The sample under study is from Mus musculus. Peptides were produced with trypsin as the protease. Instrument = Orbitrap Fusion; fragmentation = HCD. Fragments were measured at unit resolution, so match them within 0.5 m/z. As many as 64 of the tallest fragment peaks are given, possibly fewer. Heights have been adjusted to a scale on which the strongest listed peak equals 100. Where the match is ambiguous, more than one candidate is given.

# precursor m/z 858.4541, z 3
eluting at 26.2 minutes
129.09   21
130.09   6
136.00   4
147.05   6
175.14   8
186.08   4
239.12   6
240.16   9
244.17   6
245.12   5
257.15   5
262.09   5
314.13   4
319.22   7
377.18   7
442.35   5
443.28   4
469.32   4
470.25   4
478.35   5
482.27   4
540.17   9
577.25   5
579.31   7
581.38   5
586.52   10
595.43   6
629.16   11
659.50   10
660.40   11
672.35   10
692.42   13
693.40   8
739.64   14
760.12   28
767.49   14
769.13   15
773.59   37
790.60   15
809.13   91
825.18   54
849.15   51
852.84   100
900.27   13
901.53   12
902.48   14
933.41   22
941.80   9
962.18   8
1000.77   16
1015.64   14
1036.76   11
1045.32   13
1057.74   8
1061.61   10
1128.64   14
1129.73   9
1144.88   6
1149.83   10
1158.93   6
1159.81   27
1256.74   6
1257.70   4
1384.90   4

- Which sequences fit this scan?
  QRYEDQLKQQQLLNEENLRK (0.99)

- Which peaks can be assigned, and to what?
  129.09 = y1-H2O | 136.00 = immonium Y | 147.05 = y1 | 257.15 = a2 | 577.25 = b4 | 595.43 = b9++ | 629.16 = y10++ | 659.50 = y5 or b10++ | 692.42 = b5 | 852.84 = precursor-H2O+++ | 902.48 = y7 | 933.41 = b7 | 941.80 = y15++ | 1015.64 = y8 | 1061.61 = b8 | 1128.64 = y9 | 1129.73 = y9 M+1 | 1256.74 = y10 | 1257.70 = y10 M+1 | 1384.90 = y11

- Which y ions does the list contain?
  y1, y7, y8, y9, y10, y11 and y15.

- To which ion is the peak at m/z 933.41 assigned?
  The identity of the m/z 933.41 peak is b7: the first 7 residues (QRYEDQL), charge 1+.

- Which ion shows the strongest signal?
  Peak m/z 852.84 -> precursor-H2O+++: the whole peptide after loss of water.